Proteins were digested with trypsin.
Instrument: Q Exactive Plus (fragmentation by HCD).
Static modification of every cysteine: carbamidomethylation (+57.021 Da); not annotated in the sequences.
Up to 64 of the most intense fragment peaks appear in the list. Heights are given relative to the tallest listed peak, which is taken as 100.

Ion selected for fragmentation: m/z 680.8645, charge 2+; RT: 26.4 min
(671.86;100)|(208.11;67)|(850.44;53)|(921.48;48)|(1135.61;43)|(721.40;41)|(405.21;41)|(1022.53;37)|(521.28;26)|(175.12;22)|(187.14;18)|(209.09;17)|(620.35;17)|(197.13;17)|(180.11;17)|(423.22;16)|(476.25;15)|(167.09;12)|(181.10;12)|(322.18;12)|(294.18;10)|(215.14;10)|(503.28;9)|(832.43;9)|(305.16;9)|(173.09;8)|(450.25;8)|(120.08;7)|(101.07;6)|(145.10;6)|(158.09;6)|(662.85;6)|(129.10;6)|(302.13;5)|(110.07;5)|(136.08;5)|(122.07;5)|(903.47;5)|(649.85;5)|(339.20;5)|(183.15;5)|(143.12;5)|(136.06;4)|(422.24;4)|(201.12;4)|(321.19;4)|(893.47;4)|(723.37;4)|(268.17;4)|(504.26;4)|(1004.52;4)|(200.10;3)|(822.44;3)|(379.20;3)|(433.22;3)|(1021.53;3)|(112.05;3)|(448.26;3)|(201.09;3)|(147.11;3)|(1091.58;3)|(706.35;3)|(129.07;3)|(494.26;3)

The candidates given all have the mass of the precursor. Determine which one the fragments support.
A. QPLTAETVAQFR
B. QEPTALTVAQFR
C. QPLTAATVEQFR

Select A (QPLTAETVAQFR). Matched b and y ions: 10 for A, 6 for B and 8 for C.

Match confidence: very high, 99%
What each peak is: 101.07 = a1, 120.08 = imm F, 145.10 = internal-TA-CO, 158.09 = y1-NH3, 173.09 = internal-TA, 175.12 = y1, 187.14 = internal-LT-CO, 197.13 = internal-LT-H2O, 200.10 = internal-AQ, 201.09 = internal-AE, 201.12 = internal-TV, 208.11 = b2-H2O, 209.09 = b2-NH3, 215.14 = internal-LT, 302.13 = internal-TAE, 305.16 = y2-NH3, 321.19 = b3-H2O, 339.20 = b3, 422.24 = b4-H2O, 423.22 = b4-NH3, 433.22 = y3-NH3, 450.25 = y3, 494.26 = b5-NH3, 504.26 = y4-NH3, 521.28 = y4, 620.35 = y5, 671.86 = precursor-H2O²⁺, 721.40 = y6, 723.37 = b7-H2O, 822.44 = b8-H2O, 832.43 = y7-H2O, 850.44 = y7, 893.47 = b9-H2O, 903.47 = y8-H2O, 921.48 = y8, 1004.52 = y9-H2O, 1021.53 = b10-H2O, 1022.53 = y9, 1135.61 = y10